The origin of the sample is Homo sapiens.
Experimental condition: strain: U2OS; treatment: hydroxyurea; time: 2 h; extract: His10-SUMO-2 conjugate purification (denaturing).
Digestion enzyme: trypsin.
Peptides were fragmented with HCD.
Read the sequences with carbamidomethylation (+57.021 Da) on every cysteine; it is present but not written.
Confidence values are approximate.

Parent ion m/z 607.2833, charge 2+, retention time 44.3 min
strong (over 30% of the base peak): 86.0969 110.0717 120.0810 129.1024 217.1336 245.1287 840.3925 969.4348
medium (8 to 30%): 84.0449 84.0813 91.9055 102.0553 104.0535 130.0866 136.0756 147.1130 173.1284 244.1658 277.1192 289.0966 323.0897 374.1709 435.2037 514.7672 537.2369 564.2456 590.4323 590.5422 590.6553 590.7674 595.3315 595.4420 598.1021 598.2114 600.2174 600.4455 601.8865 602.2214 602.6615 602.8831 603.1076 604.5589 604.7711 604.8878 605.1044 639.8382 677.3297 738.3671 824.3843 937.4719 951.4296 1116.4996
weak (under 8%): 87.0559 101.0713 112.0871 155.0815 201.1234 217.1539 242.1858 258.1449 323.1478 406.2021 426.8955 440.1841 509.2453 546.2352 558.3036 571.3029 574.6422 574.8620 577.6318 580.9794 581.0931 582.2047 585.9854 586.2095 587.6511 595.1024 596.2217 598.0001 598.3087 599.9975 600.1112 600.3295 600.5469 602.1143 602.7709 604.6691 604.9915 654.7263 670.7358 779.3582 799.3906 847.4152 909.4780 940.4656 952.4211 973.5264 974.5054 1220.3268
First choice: PFEYIECQK (confidence 99%)
Formula: C55H80N12O17S; Calculated monoisotopic mass: 1212.5485 Da; Error: +2.9 ppm; Intensity explained: 56%; Protein: Zinc finger protein 12 (ZNF12, P17014); Location: 216-224; Measured neutral mass: 1212.552 Da
Annotated peaks:
E-H2O immonium	84.0449
K-NH3 immonium	84.0813
L/I immonium	86.0969
Q immonium	101.0713
E immonium	102.0553
F immonium	120.0810
y1-H2O	129.1024
y1-NH3	130.0866
Y immonium	136.0756
y1	147.1130
a2	217.1336
b2	245.1287
y2-NH3	258.1449
internal-FE	277.1192
internal-CQ	289.0966
b3	374.1709
y3	435.2037
internal-FEY	440.1841
b4	537.2369
y4-H2O	546.2352
y4	564.2456
y5	677.3297
b6	779.3582
y6	840.3925
y7-H2O	951.4296
y7	969.4348
y8	1116.4996